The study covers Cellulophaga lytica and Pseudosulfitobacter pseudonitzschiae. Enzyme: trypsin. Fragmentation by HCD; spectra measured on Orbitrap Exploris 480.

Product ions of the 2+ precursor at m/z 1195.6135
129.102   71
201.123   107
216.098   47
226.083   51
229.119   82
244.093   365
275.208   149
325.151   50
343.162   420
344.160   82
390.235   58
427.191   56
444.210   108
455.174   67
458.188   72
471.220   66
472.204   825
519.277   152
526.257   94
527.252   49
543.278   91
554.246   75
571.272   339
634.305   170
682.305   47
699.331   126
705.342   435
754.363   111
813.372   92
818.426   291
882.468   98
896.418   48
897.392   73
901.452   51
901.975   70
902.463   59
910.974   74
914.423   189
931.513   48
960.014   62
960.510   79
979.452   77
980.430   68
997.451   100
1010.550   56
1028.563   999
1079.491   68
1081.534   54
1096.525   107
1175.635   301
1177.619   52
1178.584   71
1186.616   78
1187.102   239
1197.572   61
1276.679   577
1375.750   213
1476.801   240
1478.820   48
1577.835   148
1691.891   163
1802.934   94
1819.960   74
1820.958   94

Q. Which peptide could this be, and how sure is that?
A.
1. DINEVQNTTVTFPIIADEDKK (very high)

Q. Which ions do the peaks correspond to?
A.
129.102	y1-H2O
201.123	a2
216.098	internal NT
226.083	internal NE-H2O
229.119	b2
244.093	internal NE
275.208	y2
325.151	b3-H2O
343.162	b3
344.160	internal QNT
390.235	y3
444.210	a4
455.174	b4-NH3
471.220	internal NEVQ
472.204	b4
519.277	y4
543.278	a5
554.246	b5-NH3
571.272	b5
634.305	y5
682.305	b6-NH3
699.331	b6
705.342	y6
813.372	b7
818.426	y7
896.418	b8-H2O
897.392	b8-NH3
914.423	b8
931.513	y8
960.014	y17 2+
960.510	y17 2+ isotope
997.451	b9-H2O
1010.550	y9-H2O
1028.563	y9
1096.525	b10-H2O
1175.635	y10
1187.102	prec-NH3 2+
1197.572	b11-H2O
1276.679	y11
1375.750	y12
1476.801	y13
1577.835	y14
1691.891	y15
1802.934	y16-NH3
1819.960	y16
1820.958	y16 isotope

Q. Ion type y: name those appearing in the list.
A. y2, y3, y4, y5, y6, y7, y8, y9, y10, y11, y12, y13, y14, y15, y16 and y17.

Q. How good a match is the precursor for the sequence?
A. We calculate m/z 1195.6079, so the error is +4.7 ppm.